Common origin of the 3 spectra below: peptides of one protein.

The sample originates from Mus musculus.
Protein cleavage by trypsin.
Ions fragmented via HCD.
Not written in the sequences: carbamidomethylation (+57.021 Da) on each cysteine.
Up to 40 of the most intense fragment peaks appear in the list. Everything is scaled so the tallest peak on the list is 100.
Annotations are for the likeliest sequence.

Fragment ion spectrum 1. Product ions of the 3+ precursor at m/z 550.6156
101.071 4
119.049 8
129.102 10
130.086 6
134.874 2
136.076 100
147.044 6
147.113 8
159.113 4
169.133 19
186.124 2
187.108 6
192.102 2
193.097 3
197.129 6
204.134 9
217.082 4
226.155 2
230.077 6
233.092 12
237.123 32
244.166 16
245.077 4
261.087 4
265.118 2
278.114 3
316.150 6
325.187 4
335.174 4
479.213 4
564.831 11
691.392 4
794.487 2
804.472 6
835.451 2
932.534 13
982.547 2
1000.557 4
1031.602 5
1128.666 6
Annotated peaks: 147.11 is y1 +K, 204.13 is y2 +G, 335.17 is y3 +M, 691.39 is y6 +RVT, 804.47 is y7 +I, 932.53 is y8 +Q, 1031.60 is y9 +V, 564.83 is y10++ +P, 278.11 is b2 +YN, 129.10 is y1-H2O, 130.09 is y1-NH3, 186.12 is y2-H2O, 187.11 is y2-NH3, 261.09 is b2-NH3, 169.13 is int. PV-CO, 197.13 is int. PV, 217.08 is int. DE-CO, 230.08 is int. ND, 245.08 is int. DE, 325.19 is int. PVQ, 101.07 is immonium Q, 136.08 is immonium Y
First choice: YNDEPVQIRVTMGK - very strong

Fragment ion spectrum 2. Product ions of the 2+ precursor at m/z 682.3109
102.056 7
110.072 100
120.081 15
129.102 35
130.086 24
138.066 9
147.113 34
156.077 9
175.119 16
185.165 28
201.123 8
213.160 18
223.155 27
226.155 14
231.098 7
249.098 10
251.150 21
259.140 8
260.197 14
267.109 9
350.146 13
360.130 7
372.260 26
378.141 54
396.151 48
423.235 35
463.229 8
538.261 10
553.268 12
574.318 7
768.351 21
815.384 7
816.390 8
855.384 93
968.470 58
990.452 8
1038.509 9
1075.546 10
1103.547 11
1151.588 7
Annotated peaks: 175.12 is y1 +R, 423.24 is y3 +FT, 538.26 is y4 +D, 768.35 is y6 +TE, 855.38 is y7 +S, 968.47 is y8 +L, 553.27 is y9++ +H, 396.15 is b3 +EEH, 259.14 is y2-NH3, 378.14 is b3-H2O, 102.06 is a1, 231.10 is a2, 201.12 is int. LS, 223.16 is int. HL-CO, 249.10 is int. EH-H2O, 251.15 is int. HL, 267.11 is int. EH, 110.07 is immonium H, 120.08 is immonium F
First choice: EEHLSTEDFTR - very strong

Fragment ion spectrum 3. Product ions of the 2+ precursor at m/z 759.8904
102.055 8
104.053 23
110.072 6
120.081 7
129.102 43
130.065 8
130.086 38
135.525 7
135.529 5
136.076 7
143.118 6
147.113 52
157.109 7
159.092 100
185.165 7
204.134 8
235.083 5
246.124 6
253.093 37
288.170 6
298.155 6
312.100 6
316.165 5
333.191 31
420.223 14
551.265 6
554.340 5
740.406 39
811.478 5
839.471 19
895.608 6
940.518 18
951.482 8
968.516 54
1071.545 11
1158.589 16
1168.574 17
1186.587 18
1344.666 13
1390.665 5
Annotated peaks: 147.11 is y1 +K, 333.19 is y2 +W, 420.22 is y3 +S, 551.27 is y4 +M, 554.34 is b5, 740.41 is b7 +GE, 839.47 is b8 +V, 968.52 is b9 +E, 1186.59 is b11 +MS, 129.10 is y1-H2O, 130.09 is y1-NH3, 316.17 is y2-NH3, 1344.67 is y12-H2O, 951.48 is b9-NH3, 1168.57 is b11-H2O, 811.48 is a8, 940.52 is a9, 1158.59 is a11, 102.06 is immonium E, 104.05 is immonium M, 159.09 is immonium W
First choice: RNVLAGEVEMSWK - very strong

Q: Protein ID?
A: Villin-1 (Vil1, Q62468).

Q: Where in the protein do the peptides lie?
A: RNVLAGEVEMSWK (146-158), YNDEPVQIRVTMGK (470-483), EEHLSTEDFTR (790-800).

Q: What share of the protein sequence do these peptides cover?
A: Covered residues: 38/827 (5%).